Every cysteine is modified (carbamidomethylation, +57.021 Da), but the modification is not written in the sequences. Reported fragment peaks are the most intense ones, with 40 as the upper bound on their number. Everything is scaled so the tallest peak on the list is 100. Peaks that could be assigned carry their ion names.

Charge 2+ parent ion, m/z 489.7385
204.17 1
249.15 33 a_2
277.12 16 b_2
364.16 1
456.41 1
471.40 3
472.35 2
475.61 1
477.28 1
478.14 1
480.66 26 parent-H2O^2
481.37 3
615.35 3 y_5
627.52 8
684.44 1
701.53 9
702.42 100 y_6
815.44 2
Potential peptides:
#1 YISEAMEK(+8), probability 0.80

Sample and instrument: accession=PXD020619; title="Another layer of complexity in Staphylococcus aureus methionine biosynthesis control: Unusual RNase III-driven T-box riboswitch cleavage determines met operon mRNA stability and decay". Origin (species): Staphylococcus aureus subsp. aureus str. Newman. The sample: strain: Newman; material: cells; medium: chemically defined medium without methionine; treatment: methionine addition after methionine deprivation; dose: 10 mM methionine. The proteins were cleaved with trypsin. Expect fragment mass errors of up to 0.5 m/z.